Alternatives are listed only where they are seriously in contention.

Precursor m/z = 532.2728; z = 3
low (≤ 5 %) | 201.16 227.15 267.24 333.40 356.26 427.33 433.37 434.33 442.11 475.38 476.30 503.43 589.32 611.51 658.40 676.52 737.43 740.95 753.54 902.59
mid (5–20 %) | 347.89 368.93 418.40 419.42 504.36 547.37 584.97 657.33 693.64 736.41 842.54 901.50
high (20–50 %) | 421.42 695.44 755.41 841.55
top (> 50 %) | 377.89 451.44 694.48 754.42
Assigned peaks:
356.26 y3
427.33 y4
657.33 y6
754.42 y7
377.89 y7²⁺
901.50 y8
451.44 y8²⁺
434.33 b1
547.37 b2
694.48 b3
347.89 b3²⁺
841.55 b4
421.42 b4²⁺
584.97 b7²⁺
753.54 b10²⁺
201.16 y2-H2O
736.41 y7-H2O
368.93 y7-H2O²⁺
676.52 b3-H2O
611.51 b8-H2O²⁺
658.40 y6 13C
695.44 b3 13C
737.43 y7-H2O 13C
755.41 y7 13C
842.54 b4 13C
902.59 y8 13C
Rank 1: (itraq8)-ELFFPETAHEA [secure, 99%]
Chemical formula: C67[13C]7H107N16[15N]O22; Calculated mass: 1593.7982 Da; Share of listed intensity explained: 90%; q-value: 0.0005; Observed mass: 1593.797 Da

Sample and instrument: The sample under study is from Rattus rattus. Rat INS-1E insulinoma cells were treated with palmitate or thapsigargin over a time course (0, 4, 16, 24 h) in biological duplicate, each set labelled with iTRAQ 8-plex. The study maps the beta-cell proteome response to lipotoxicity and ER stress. For digestion, trypsin was used. The fragmentation method was CID, and the measurements were made on LTQ Orbitrap Velos. The fragment scans are low resolution (about ±0.5 m/z).